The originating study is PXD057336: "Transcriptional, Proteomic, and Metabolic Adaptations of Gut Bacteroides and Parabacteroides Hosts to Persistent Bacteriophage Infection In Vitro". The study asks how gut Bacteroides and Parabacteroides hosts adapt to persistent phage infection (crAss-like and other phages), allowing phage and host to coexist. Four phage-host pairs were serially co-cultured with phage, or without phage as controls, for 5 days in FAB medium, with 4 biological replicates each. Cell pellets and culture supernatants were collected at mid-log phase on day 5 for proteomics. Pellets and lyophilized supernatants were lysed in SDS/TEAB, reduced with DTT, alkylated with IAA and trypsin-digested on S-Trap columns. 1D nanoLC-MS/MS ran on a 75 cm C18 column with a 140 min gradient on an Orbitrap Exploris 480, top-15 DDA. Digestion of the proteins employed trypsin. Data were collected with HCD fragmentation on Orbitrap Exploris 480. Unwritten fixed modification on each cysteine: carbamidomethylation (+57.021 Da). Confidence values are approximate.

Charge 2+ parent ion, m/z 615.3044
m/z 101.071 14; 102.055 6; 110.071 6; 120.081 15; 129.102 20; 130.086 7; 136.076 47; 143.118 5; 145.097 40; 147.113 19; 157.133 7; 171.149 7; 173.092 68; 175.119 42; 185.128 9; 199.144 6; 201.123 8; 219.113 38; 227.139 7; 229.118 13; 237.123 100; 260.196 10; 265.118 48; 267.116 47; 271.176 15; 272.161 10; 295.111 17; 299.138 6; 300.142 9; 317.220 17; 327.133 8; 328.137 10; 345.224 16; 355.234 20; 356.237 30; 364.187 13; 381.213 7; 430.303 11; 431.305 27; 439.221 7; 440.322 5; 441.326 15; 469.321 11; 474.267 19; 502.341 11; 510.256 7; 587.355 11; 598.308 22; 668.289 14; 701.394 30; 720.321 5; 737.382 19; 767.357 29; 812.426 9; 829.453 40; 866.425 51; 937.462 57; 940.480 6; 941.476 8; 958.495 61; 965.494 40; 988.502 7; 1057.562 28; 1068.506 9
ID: TYVVVNDYEK
Certainty: near certain
Modifications: none
Formula: C56H84N12O19
Error: -2.7 ppm
Share of listed intensity explained: 30%
Fragment annotation: y1 +K 147.113; y3 +YE 439.221; y5 +ND 668.289; y6 +V 767.357; y7 +V 866.425; y8 +V 965.494; b2 +TY 265.118; b3 +V 364.187; y1-H2O 129.102; y1-NH3 130.086; a2 237.123; Imm-E 102.055; Imm-Y 136.076
Likely co-fragmented peptide: TAVEQNIEGLR (2+, m/z 615.33): b2 173.092; y1 175.119; b3 272.161; y3 345.224; y4 474.267; y5 587.355; y6 701.394; y7 829.453; y8 958.495; y9 1057.562